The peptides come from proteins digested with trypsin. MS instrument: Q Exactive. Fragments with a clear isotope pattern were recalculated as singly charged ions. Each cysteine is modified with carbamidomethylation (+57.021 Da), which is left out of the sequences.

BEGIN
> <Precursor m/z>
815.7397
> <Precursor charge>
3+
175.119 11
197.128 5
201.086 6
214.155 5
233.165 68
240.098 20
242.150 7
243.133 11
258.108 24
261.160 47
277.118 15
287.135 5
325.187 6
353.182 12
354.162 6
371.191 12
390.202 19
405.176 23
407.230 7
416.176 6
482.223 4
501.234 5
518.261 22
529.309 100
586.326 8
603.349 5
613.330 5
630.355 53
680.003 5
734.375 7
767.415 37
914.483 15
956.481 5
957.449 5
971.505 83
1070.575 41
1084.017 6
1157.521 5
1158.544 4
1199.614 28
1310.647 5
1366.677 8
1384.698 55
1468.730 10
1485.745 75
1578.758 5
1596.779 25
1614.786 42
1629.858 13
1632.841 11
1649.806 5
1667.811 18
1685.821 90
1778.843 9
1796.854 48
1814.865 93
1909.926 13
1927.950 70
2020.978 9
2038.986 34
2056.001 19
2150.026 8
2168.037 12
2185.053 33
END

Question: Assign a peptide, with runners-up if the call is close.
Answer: LFEQLEAETGQEVGFHTPGSLR [0.99]

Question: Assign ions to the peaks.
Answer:
529.309,y5+
1814.865,y17+
1685.821,y16+
971.505,y9+
1485.745,y14+
1927.950,y18+
233.165,a2+
1384.698,y13+
630.355,y6+
1796.854,y17-H2O+
261.160,b2+
1614.786,y15+
1070.575,y10+
767.415,y7+
2038.986,y19-NH3+
2185.053,y20+
1199.614,y11+
1596.779,y15-H2O+
258.108,int(EQ)
405.176,int(FEQ)
518.261,b4+
240.098,int(EQ-H2O)
390.202,b3+
2056.001,y19+
1667.811,y16-H2O+
277.118,int(FE)
914.483,y8+
1909.926,y18-H2O+
2168.037,y20-NH3+
353.182,int(EQL-H2O)
371.191,int(EQL)
243.133,int(LE)
175.119,y1+
1468.730,y14-NH3+
1366.677,y13-H2O+
734.375,y14-H2O++
242.150,int(QL)
201.086,int(EA)
416.176,int(ETGQ)
1084.017,y20-H2O++
287.135,int(TGQ)
1310.647,y12-NH3+
501.234,b4-NH3+
214.155,int(QL-CO)
613.330,b5-H2O+